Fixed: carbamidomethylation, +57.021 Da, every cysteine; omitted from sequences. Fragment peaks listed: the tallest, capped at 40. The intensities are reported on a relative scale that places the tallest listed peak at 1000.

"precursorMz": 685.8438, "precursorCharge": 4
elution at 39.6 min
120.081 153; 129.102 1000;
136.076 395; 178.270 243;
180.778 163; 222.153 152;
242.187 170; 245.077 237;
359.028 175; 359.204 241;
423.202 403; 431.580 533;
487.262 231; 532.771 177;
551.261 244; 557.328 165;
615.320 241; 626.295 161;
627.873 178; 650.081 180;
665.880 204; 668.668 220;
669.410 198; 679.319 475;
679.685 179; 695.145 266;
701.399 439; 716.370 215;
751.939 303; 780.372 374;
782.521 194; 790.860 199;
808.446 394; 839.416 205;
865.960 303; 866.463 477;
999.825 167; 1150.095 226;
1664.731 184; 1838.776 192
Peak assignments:
  866.463 b15++ 13C
  679.319 y5+
  701.399 b12++
  423.202 y3+
  136.076 immonium Y
  808.446 b14++
  780.372 y6+
  865.960 b15++
  551.261 y4+
  359.204 y3-CH4SO+
  615.320 y5-CH4SO+
  487.262 y4-CH4SO+
  716.370 y6-CH4SO+
  665.880 b11++
  669.410 b5+
  242.187 b2+
Likeliest peptide: KIWQLKELGYAAVDDETTQQTM[+15.9949]R
Confidence in the match: fairly high
Mass error: -2.8 ppm
Intensity explained: 46%
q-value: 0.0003
Protein: Threonine synthase (thrC, P00934)
Location: 319-341
Precursor neutral mass: 2739.346 Da

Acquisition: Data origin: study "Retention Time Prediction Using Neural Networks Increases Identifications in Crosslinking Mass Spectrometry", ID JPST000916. The sample was sourced from Escherichia coli. The sample: material: Fanconi anaemia monoubiquitin ligase complex; extract: SCX fractionation; fraction: SCX 25 to 28. The protease used was trypsin. Acquired on Q Exactive.